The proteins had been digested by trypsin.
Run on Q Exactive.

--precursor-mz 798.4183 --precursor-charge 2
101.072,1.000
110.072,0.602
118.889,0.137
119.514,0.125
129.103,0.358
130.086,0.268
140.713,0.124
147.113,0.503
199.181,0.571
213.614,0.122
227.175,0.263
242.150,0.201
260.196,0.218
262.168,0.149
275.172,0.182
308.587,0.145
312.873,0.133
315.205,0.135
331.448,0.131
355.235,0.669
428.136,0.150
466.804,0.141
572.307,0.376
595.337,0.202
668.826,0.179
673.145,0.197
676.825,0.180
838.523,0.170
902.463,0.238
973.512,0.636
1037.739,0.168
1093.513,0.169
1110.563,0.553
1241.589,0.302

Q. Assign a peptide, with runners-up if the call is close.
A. LLQMHANNREEIK, 0.99

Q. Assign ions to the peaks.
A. 101.072 is immonium Q, 110.072 is immonium H, 129.103 is y1-18, 130.086 is y1-17, 147.113 is y1, 199.181 is a2, 227.175 is b2, 242.150 is int LQ, 260.196 is y2, 355.235 is b3, 668.826 is b11^2, 676.825 is y11-17^2, 902.463 is y7, 973.512 is y8, 1110.563 is y9, 1241.589 is y10

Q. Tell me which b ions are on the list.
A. b2, b3 and b11.

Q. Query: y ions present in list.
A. y1, y2, y7, y8, y9 and y10.